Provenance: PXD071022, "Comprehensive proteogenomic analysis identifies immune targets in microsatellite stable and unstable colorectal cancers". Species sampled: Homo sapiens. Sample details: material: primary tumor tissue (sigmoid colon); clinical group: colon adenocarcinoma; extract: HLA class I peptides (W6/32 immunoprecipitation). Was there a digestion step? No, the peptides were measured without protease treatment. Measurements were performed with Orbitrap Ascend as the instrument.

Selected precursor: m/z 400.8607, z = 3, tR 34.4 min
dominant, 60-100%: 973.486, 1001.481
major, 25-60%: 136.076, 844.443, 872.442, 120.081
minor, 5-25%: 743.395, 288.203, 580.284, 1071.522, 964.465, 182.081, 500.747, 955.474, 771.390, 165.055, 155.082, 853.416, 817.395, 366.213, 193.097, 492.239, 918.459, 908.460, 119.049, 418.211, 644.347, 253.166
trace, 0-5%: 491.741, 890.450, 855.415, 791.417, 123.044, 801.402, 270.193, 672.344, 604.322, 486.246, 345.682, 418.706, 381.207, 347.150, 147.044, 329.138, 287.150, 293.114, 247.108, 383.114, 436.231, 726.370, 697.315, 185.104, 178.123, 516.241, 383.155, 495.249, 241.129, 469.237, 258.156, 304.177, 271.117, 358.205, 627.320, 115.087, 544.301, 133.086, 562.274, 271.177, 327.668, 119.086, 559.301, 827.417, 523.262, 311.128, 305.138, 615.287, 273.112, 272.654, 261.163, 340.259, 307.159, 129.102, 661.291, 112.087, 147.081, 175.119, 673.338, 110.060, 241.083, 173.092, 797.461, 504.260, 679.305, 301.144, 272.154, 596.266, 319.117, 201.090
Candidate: EAFRTREEY - 99%
Mods: none; Formula: C52H77N15O18; Calculated monoisotopic mass: 1199.5571 Da; Error: +2.6 ppm; Intensity explained: 41%; Source protein: Tyrosine-protein kinase BAZ1B (BAZ1B, Q9UIG0); Protein positions: 30-38; Measured neutral mass: 1199.560 Da
Assignments:
immonium R-NH3: 112.087
immonium F: 120.081
immonium Y: 136.076
a2: 173.092
y1: 182.081
b2: 201.090
int(RT): 258.156
y2-H2O: 293.114
int(FR): 304.177
y2: 311.128
b6^2: 381.207
y6-H2O^2: 418.211
b4-H2O: 486.246
y7-H2O^2: 491.741
y7^2: 500.747
b4: 504.260
int(TREE): 516.241
y4: 596.266
y5-H2O: 679.305
y5: 697.315
b6-H2O: 743.395
y6: 853.416
b7-H2O: 872.442
b7: 890.450
b8-H2O: 1001.481
y8: 1071.522